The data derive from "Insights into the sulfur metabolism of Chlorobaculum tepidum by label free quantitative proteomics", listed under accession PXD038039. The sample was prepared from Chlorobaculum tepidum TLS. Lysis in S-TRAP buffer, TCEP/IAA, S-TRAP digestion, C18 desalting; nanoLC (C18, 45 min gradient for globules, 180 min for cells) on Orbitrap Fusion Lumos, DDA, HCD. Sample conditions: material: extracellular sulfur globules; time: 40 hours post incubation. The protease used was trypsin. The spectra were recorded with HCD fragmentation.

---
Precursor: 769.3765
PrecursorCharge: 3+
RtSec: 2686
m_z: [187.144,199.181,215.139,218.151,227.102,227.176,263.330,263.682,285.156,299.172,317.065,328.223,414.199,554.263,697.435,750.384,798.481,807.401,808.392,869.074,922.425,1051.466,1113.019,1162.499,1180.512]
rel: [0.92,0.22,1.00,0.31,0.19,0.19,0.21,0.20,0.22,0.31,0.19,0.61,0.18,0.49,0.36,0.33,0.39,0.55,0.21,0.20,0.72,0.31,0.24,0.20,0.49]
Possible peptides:
#1 TLLLNAVDSAQEEDGW[Dioxidation]SNLAK (doubtful, 35%)
Explained peaks: {"218.151": "y2", "750.384": "y6", "807.401": "y7", "922.425": "y8", "1051.466": "y9", "1180.512": "y10", "215.139": "b2", "328.223": "b3", "1162.499": "y10-18", "187.144": "a2", "199.181": "LL-28 internal", "227.176": "LL internal", "285.156": "NAV internal", "299.172": "LNA internal"}